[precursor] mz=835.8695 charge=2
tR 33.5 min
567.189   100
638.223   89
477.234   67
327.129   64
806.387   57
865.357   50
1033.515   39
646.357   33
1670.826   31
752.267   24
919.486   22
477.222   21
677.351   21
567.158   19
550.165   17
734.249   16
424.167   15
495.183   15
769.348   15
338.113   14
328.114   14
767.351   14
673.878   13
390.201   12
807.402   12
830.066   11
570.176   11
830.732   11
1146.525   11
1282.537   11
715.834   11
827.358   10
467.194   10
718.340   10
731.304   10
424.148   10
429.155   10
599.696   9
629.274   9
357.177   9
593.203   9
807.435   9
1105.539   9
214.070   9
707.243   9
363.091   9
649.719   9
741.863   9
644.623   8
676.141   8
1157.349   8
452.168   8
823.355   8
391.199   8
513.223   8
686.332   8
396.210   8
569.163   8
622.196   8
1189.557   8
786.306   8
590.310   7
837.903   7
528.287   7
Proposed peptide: C(pyrocam)PPNDANIESLSGGEK [favoured, 70%]
Precursor neutral mass: 1669.724 Da
Peak annotations:
* 390.201 = y4+
* 477.234 = y5+
* 590.310 = y6+
* 677.351 = y7+
* 806.387 = y8+
* 919.486 = y9+
* 1033.515 = y10+
* 715.834 = y14++
* 338.113 = b3+
* 452.168 = b4+
* 567.189 = b5+
* 638.223 = b6+
* 752.267 = b7+
* 865.357 = b8+
* 550.165 = b5-NH3+
* 734.249 = b7-H2O+
* 424.167 = a4+
* 827.358 = prec-NH3++
* 327.129 = internal PND
* 357.177 = internal NIE

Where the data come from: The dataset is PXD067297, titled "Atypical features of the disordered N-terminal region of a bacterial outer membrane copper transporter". Derived from Caulobacter vibrioides NA1000. Sample conditions: strain: NA1000; medium: PYE. The protease here was trypsin. Data were collected on timsTOF Pro.